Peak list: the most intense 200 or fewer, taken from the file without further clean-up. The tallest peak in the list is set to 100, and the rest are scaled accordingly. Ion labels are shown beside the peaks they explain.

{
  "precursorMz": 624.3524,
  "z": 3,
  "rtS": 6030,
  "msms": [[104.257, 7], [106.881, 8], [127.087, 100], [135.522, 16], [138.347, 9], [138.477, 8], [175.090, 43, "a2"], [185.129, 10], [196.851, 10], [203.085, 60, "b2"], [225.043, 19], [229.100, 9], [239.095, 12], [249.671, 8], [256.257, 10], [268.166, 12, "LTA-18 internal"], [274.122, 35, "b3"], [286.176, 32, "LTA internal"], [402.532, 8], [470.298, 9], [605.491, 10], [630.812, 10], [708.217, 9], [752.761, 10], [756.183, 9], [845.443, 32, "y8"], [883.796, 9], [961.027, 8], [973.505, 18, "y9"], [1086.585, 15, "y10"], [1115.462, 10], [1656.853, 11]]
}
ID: AMALLTALLQGASPTERK (confidence 90%)
Chemical formula: C81H143N23O25S | Calculated mass: 1870.0346 Da | Mass error: +0.4 ppm | Explained intensity: 43% | Protein's organism: Mus musculus | Neutral mass: 1870.035 Da

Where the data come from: Material from Mus musculus was analysed. The sample: fraction: SAX fraction pH 3. Proteins were proteolysed with trypsin. Dissociation method: HCD.